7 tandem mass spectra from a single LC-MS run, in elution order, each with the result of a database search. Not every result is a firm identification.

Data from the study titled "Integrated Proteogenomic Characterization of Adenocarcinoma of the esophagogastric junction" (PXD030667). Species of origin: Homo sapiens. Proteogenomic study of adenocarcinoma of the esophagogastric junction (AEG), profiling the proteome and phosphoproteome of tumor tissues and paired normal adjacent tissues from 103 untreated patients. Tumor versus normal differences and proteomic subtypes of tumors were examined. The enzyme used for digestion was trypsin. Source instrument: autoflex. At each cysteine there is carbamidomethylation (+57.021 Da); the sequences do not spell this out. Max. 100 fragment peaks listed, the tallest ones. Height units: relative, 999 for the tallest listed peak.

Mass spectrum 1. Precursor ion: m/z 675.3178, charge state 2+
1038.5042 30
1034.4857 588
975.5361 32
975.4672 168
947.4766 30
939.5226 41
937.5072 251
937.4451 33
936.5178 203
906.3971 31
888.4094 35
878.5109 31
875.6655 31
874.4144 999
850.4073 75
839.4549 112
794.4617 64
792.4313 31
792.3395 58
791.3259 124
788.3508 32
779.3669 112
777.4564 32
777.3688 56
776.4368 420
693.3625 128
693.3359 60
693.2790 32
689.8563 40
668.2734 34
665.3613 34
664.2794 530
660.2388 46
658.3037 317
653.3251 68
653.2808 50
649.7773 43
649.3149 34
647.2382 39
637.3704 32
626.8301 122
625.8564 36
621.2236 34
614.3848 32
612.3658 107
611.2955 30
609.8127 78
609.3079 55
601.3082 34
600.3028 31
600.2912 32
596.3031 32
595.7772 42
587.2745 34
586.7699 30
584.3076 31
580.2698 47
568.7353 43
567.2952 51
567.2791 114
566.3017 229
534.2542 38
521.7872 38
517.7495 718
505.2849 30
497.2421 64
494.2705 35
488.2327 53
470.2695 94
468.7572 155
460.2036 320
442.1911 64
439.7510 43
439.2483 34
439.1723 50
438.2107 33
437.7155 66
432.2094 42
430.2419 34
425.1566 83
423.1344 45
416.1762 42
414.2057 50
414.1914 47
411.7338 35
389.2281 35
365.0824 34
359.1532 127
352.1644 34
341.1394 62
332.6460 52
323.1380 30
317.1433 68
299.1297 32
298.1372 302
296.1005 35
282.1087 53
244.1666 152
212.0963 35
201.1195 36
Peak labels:
m/z 244.1666: y2
m/z 612.3658: y6
m/z 779.3669: y7
m/z 850.4073: y8
m/z 937.4451: y9
m/z 1034.4857: y10
m/z 517.7495: y10^2
m/z 567.2791: y11^2
m/z 839.4549: y9-H3PO4
m/z 936.5178: y10-H3PO4
m/z 468.7572: y10-H3PO4^2
m/z 298.1372: b3-H2O
m/z 621.2236: internal-PSAS(ph)PT
Candidate sequences: {"ESVPSAS(ph)PTGIPK": "very likely, 95%"}
Modified residues: phosphorylation on S7; Monoisotopic mass: 1348.6276 Da; Cleavages seen: 7 of 12

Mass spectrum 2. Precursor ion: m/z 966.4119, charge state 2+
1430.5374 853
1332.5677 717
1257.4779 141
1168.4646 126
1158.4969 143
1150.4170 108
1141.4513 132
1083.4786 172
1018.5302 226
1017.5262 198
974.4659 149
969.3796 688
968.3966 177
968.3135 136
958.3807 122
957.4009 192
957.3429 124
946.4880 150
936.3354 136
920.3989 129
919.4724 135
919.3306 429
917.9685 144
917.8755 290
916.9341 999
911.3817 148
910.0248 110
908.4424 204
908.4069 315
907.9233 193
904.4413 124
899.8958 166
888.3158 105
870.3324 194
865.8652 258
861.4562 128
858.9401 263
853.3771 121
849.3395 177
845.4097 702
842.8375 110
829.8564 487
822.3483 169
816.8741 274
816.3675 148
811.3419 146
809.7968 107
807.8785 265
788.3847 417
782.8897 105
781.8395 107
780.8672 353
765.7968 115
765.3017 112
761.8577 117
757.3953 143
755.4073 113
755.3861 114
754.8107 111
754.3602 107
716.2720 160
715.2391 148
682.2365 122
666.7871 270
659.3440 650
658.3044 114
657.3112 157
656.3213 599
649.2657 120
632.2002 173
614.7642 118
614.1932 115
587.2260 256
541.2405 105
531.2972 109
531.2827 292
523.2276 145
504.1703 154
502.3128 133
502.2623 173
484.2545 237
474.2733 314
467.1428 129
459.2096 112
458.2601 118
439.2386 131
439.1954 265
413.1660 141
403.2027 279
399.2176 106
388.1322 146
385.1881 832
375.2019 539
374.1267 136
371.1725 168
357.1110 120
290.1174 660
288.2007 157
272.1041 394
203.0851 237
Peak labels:
m/z 288.2007: y2
m/z 531.2827: y4
m/z 659.3440: y5
m/z 788.3847: y6
m/z 845.4097: y7
m/z 974.4659: y8
m/z 1141.4513: y9
m/z 1430.5374: y12
m/z 765.3017: y13^2
m/z 203.0851: b2
m/z 290.1174: b3
m/z 403.2027: b4
m/z 502.2623: b5
m/z 1158.4969: y10-H3PO4
m/z 1332.5677: y12-H3PO4
m/z 666.7871: y12-H3PO4^2
m/z 816.3675: y15-H3PO4^2
m/z 272.1041: b3-H2O
m/z 385.1881: b4-H2O
m/z 484.2545: b5-H2O
m/z 375.2019: a4
m/z 474.2733: a5
m/z 957.4009: parent-H2O^2
m/z 765.7968: y13^2 iso1
m/z 816.8741: y15-H3PO4^2 iso1
Candidate sequences: {"AMSLVSSDS(ph)EGEQNELR": "very likely, 95%"}
Modified residues: phosphorylation on S9; Monoisotopic mass: 1930.7980 Da; Cleavages seen: 11 of 16

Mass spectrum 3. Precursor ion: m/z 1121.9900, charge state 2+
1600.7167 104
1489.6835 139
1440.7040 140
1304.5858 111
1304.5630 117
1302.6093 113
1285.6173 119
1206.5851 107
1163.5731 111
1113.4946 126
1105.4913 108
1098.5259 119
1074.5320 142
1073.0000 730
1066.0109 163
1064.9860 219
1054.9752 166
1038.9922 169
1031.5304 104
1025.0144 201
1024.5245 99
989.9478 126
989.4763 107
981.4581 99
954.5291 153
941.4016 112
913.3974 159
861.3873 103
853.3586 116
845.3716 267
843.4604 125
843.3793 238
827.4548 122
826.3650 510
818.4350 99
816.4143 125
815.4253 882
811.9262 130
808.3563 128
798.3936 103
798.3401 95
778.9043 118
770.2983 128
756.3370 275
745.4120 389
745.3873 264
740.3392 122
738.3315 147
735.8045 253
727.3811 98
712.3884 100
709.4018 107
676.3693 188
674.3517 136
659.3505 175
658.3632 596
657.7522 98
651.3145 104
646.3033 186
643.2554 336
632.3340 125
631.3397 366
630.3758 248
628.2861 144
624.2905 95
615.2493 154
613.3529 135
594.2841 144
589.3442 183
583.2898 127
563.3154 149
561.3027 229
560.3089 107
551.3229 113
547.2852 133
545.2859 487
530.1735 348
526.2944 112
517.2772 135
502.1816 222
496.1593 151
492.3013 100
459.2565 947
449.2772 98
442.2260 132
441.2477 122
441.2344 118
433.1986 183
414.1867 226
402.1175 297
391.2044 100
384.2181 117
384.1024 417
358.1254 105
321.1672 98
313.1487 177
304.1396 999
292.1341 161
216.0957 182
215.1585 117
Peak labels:
m/z 459.2565: y4
m/z 560.3089: y5
m/z 631.3397: y6
m/z 815.4253: y8
m/z 1600.7167: y15
m/z 989.9478: y18^2
m/z 402.1175: b3
m/z 530.1735: b4
m/z 643.2554: b5
m/z 756.3370: b6
m/z 843.3793: b7
m/z 941.4016: b17^2
m/z 441.2477: y4-H2O
m/z 442.2260: y4-NH3
m/z 798.3936: y8-NH3
m/z 1031.5304: y10-H3PO4
m/z 1302.6093: y13-H3PO4
m/z 735.8045: y14-NH3^2
m/z 981.4581: y18-NH3^2
m/z 304.1396: b3-H3PO4
m/z 384.1024: b3-H2O
m/z 545.2859: b5-H3PO4
m/z 658.3632: b6-H3PO4
m/z 738.3315: b6-H2O
m/z 745.3873: b7-H3PO4
m/z 826.3650: b7-NH3
m/z 1163.5731: b11-H3PO4
m/z 502.1816: a4
m/z 1073.0000: parent-H3PO4^2
m/z 1113.4946: parent-NH3^2
m/z 216.0957: internal-SQ
m/z 313.1487: internal-PSQ
m/z 589.3442: internal-PHQLL
Candidate sequences: {"S(ph)PHQLLSPSSFS(ph)PSATPSQK": "very likely, 90%"}
Modified residues: phosphorylation on S1 and phosphorylation on S12; Monoisotopic mass: 2241.9708 Da; Cleavages seen: 11 of 19

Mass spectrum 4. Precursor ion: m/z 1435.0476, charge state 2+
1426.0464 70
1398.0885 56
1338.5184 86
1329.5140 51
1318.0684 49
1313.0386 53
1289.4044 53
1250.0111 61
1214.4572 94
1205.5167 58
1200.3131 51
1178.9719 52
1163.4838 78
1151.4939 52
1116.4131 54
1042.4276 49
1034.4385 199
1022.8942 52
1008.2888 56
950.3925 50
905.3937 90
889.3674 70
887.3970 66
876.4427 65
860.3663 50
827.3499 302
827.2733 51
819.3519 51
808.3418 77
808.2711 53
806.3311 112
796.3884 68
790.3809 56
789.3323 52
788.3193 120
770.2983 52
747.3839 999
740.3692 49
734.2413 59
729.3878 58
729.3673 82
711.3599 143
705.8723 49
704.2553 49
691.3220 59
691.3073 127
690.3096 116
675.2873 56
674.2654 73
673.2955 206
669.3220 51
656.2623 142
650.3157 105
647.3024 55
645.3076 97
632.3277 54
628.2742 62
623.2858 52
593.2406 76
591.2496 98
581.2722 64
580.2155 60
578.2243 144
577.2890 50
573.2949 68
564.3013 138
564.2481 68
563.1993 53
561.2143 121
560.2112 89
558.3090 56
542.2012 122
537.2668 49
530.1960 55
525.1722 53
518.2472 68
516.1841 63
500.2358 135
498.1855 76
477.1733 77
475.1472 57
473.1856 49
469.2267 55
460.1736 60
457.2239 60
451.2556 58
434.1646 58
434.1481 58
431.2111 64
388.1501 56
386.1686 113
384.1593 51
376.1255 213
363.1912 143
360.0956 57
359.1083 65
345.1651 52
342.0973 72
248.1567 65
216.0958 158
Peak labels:
m/z 248.1567: y2
m/z 363.1912: y3
m/z 747.3839: y7
m/z 876.4427: y8
m/z 1151.4939: y10
m/z 216.0958: b2
m/z 376.1255: b3
m/z 477.1733: b4
m/z 578.2243: b5
m/z 691.3073: b6
m/z 806.3311: b7
m/z 905.3937: b8
m/z 1034.4385: b9
m/z 1163.4838: b10
m/z 632.3277: y6-H2O
m/z 729.3878: y7-H2O
m/z 359.1083: b3-NH3
m/z 560.2112: b5-H2O
m/z 673.2955: b6-H2O
m/z 674.2654: b6-NH3
m/z 788.3193: b7-H2O
m/z 887.3970: b8-H2O
m/z 1426.0464: parent-H2O^2
m/z 431.2111: internal-TTLD
m/z 457.2239: internal-LDVE
m/z 473.1856: internal-DVEE
m/z 500.2358: internal-PSSLD
Candidate sequences: {"SQCTTLDVEESS(ph)WDDCEPSSLDTK": "long shot, 30%", "SQCTTLDVEES(ph)SWDDCEPSSLDTK": "long shot, 30%", "SQCTTLDVEESSWDDCEPS(ph)SLDTK": "long shot, 20%", "SQCTTLDVEESSWDDCEPSS(ph)LDTK": "long shot, 15%"}
The peaks do not settle the modification site.

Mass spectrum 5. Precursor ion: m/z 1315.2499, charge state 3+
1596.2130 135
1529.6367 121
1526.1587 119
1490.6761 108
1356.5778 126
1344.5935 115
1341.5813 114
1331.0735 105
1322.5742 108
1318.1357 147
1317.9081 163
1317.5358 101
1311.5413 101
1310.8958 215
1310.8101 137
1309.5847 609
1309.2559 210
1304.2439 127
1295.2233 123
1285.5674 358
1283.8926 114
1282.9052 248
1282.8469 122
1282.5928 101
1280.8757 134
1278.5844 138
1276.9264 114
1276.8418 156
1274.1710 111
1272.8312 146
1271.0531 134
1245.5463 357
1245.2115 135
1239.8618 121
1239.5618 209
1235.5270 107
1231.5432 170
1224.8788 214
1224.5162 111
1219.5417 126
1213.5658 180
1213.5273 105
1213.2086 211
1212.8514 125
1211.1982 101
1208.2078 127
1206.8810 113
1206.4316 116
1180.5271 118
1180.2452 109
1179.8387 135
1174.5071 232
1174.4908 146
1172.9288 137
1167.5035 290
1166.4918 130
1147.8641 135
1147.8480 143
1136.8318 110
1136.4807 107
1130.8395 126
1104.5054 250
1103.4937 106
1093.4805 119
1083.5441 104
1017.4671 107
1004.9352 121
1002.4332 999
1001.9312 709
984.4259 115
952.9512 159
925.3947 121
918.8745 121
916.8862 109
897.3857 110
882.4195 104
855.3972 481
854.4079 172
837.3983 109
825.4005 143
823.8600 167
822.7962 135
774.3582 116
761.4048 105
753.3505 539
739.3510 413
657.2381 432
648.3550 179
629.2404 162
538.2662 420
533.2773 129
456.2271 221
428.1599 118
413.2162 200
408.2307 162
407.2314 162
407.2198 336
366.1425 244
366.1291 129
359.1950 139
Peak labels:
m/z 413.2162: y3
m/z 753.3505: y6
m/z 854.4079: y7
m/z 739.3510: y13^2
m/z 1001.9312: y18^2
m/z 1166.4918: y22^2
m/z 1245.2115: y36^3
m/z 407.2314: b4
m/z 538.2662: b5
m/z 1213.5273: b12
m/z 952.9512: y18-H3PO4^2
m/z 1282.5928: parent-H3PO4^3
m/z 1309.2559: parent-H2O^3
m/z 1309.5847: parent-NH3^3
m/z 456.2271: internal-PVMQ
m/z 1002.4332: y18^2 iso1
m/z 1245.5463: y36^3 iso1
Candidate sequences: {"(pyro)-QVPVMQGTGM(ox)QGASIQGGSQPGGFS(ph)PGQNQVTPQDHEK": "toss-up, 60%", "another sequence or form": "toss-up, 40%"}

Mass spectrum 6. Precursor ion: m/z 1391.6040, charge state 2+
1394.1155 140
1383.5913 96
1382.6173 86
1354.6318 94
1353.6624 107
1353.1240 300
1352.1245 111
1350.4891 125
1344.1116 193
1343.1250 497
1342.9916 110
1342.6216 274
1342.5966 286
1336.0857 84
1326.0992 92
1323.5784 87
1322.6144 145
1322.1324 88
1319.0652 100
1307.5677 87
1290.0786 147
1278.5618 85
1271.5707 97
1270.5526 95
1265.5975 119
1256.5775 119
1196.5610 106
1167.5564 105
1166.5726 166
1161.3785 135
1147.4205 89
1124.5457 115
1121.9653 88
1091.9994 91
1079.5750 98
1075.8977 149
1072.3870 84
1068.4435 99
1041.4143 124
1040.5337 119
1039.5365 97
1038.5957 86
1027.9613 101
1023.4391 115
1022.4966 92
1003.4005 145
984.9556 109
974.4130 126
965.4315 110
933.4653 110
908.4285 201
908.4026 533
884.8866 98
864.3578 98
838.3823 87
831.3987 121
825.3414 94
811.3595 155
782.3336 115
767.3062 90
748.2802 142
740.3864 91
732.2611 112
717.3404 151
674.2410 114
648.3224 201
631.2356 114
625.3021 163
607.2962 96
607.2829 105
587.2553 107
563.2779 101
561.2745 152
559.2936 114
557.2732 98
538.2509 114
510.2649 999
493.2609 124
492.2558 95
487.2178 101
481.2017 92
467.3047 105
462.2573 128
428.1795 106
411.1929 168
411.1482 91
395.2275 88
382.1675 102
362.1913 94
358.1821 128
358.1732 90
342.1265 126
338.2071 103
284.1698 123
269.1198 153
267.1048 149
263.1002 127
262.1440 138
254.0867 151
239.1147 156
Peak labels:
m/z 284.1698: y2
m/z 510.2649: y4
m/z 625.3021: y5
m/z 811.3595: y7
m/z 908.4026: y8
m/z 1023.4391: y9
m/z 561.2745: b6
m/z 1039.5365: b11
m/z 492.2558: y4-H2O
m/z 607.2829: y5-H2O
m/z 1256.5775: y24-H3PO4^2
m/z 1022.4966: b11-NH3
m/z 1383.5913: b14-NH3
m/z 831.3987: b17-H3PO4^2
m/z 1342.6216: parent-H3PO4^2
m/z 1382.6173: parent-H2O^2
m/z 1040.5337: b11 iso1
m/z 1343.1250: parent-H3PO4^2 iso1
Candidate sequences: {"GDLAFGAPGPRPPS(ph)PFDDPADDPEHK": "very likely, 90%"}
Modified residues: phosphorylation on S14; Monoisotopic mass: 2781.2072 Da; Cleavages seen: 8 of 25

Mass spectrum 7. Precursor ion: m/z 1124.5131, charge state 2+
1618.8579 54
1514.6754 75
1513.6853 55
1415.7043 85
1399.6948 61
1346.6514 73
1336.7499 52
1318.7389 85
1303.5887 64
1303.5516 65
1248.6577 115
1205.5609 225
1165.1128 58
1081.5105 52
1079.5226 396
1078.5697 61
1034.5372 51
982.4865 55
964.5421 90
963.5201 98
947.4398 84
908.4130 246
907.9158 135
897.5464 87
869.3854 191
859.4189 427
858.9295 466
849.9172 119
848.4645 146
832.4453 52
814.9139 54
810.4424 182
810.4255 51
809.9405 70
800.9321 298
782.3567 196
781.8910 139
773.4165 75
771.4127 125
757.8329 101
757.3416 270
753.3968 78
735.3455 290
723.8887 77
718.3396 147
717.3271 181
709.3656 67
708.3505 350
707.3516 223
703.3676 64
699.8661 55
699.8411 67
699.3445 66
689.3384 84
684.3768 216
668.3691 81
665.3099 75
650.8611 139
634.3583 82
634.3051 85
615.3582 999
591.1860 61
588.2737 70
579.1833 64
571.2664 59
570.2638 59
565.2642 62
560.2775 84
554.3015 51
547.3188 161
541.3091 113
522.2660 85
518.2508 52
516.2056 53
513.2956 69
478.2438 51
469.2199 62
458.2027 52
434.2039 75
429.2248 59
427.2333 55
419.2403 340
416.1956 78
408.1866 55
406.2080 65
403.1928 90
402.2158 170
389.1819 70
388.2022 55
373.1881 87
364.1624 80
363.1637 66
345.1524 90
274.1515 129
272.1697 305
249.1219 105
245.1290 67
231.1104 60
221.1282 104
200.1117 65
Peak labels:
m/z 272.1697: y2
m/z 419.2403: y3
m/z 615.3582: y5
m/z 782.3567: y6
m/z 869.3854: y7
m/z 982.4865: y8
m/z 1079.5226: y9
m/z 1303.5516: y11
m/z 1513.6853: y13
m/z 757.3416: y13^2
m/z 907.9158: y16^2
m/z 249.1219: b2
m/z 363.1637: b4
m/z 434.2039: b5
m/z 588.2737: b7
m/z 735.3455: b8
m/z 402.2158: y3-NH3
m/z 684.3768: y6-H3PO4
m/z 771.4127: y7-H3PO4
m/z 1205.5609: y11-H3PO4
m/z 1415.7043: y13-H3PO4
m/z 708.3505: y13-H3PO4^2
m/z 781.8910: y14-H3PO4^2
m/z 858.9295: y16-H3PO4^2
m/z 231.1104: b2-H2O
m/z 345.1524: b4-H2O
m/z 416.1956: b5-H2O
m/z 570.2638: b7-H2O
m/z 717.3271: b8-H2O
m/z 221.1282: a2
m/z 406.2080: a5
m/z 560.2775: a7
m/z 707.3516: a8
m/z 245.1290: internal-FP
m/z 373.1881: internal-APGF
m/z 908.4130: y16^2 iso1
Candidate sequences: {"TFGGAPGFPLGS(ph)PLSS(ph)PVFPR": "near certain, 99%"}
Modified residues: phosphorylation on S12 and phosphorylation on S16; Monoisotopic mass: 2247.0167 Da; Cleavages seen: 13 of 20